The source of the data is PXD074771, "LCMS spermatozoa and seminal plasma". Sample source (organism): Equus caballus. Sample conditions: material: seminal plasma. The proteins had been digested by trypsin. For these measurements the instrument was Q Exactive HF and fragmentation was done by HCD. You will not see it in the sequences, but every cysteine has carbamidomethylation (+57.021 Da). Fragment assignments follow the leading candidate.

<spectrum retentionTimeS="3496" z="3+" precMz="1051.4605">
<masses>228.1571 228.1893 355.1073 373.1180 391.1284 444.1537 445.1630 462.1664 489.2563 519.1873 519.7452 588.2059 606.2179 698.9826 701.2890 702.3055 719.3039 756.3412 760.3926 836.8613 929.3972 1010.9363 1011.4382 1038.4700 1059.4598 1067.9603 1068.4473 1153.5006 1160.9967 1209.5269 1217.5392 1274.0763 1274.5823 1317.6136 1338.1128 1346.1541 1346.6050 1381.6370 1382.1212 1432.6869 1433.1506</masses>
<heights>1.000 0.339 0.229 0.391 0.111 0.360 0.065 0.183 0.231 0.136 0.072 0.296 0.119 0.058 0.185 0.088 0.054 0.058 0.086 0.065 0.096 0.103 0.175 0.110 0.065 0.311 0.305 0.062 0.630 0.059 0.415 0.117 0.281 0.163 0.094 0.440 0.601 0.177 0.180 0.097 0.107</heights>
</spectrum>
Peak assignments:
m/z 489.2563: y4
m/z 760.3926: y6 +RD
m/z 1038.4700: y8 +YD
m/z 519.7452: y8^2
m/z 1153.5006: y9 +D
m/z 756.3412: y13^2
m/z 929.3972: y15^2 +WC
m/z 1010.9363: y16^2 +Y
m/z 1067.9603: y17^2 +N
m/z 1160.9967: y18^2 +W
m/z 1217.5392: y19^2 +L
m/z 1274.0763: y20^2 +L
m/z 1317.6136: y21^2 +S
m/z 1381.6370: y23^2 +AG
m/z 391.1284: b3 +(+27.99)-CTT
m/z 462.1664: b4 +A
m/z 519.1873: b5 +G
m/z 606.2179: b6 +S
m/z 719.3039: b7 +L
m/z 1059.4598: y17-17^2
m/z 373.1180: b3-18
m/z 444.1537: b4-18
m/z 588.2059: b6-18
m/z 701.2890: b7-18
m/z 1011.4382: y16^2 M+1
m/z 1274.5823: y20^2 M+1
Peptide matches:
1. (+27.99)-CTTAGSLLWNYWCSVTADYDRDGAWR: strong, 90%
Modifications: formylation on the N-terminus
Elemental formula: C138H194N38O44S2
Calculated monoisotopic mass: 3151.3553 Da
Mass error: +1.4 ppm
Matched intensity: 57%
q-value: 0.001
Stretches of unproven order: C1-T3, W12-C13, S14-A17, Y19-D20, R21-D22, G23-R26